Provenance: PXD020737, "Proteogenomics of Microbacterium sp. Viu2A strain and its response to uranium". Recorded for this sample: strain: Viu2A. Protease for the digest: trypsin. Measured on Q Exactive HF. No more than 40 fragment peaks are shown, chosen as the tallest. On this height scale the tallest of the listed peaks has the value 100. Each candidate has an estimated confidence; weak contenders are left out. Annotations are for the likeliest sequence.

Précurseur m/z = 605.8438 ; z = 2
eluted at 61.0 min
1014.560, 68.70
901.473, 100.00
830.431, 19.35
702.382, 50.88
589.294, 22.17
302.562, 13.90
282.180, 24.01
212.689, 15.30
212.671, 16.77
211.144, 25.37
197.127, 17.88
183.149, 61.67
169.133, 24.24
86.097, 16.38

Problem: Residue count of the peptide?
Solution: 11 residues in total.

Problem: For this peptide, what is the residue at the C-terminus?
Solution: It is arginine (R).

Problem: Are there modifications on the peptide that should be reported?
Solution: None to report.

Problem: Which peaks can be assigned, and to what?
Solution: y5 589.294 | y6 +I 702.382 | y7 +Q 830.431 | y8 +A 901.473 | y9 +L 1014.560 | b2 +VP 197.127 | a2 169.133 | int. PL-28 183.149 | int. PL 211.144 | int. PLA 282.180 | immonium L/I 86.097

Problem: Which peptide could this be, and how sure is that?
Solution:
1. VPLAQIDAVER: secure, 99%

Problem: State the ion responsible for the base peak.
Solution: m/z 901.473 represents y8, namely the last 8 residues (AQIDAVER), charge 1+.

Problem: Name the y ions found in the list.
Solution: y5, y6, y7, y8 and y9.